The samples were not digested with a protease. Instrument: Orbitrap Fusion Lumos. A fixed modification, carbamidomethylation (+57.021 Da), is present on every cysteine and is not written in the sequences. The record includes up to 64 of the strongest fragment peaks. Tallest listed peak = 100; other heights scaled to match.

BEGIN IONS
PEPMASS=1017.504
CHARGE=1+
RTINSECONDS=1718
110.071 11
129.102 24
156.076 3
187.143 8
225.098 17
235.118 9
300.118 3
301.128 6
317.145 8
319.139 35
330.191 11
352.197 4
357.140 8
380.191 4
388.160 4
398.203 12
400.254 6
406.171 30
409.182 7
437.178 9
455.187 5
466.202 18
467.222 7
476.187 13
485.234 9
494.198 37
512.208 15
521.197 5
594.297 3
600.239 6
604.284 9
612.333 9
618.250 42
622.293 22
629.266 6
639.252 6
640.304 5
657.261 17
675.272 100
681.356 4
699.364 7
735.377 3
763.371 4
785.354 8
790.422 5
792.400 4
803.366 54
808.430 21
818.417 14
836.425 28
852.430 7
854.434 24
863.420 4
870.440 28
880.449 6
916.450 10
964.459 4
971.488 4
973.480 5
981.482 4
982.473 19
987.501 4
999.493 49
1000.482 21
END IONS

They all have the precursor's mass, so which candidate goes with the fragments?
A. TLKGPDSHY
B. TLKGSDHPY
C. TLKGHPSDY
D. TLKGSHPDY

A, i.e. TLKGPDSHY. Matching the b and y ions to the spectrum gives 11 for A, 6 for B, 6 for C and 6 for D.

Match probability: 0.99
Peak annotations: 110.071: imm. H | 187.143: a2 | 225.098: SH internal | 300.118: PDS internal | 301.128: y2-H2O | 319.139: y2 | 357.140: GPDS internal | 388.160: y3-H2O | 398.203: KGPD internal | 400.254: b4 | 406.171: y3 | 437.178: PDSH internal | 521.197: y4 | 600.239: y5-H2O | 612.333: b6 | 618.250: y5 | 657.261: y6-H2O | 675.272: y6 | 681.356: b7-H2O | 699.364: b7 | 785.354: y7-H2O | 803.366: y7 | 808.430: a8 | 818.417: b8-H2O | 836.425: b8 | 916.450: y8 | 999.493: precursor-H2O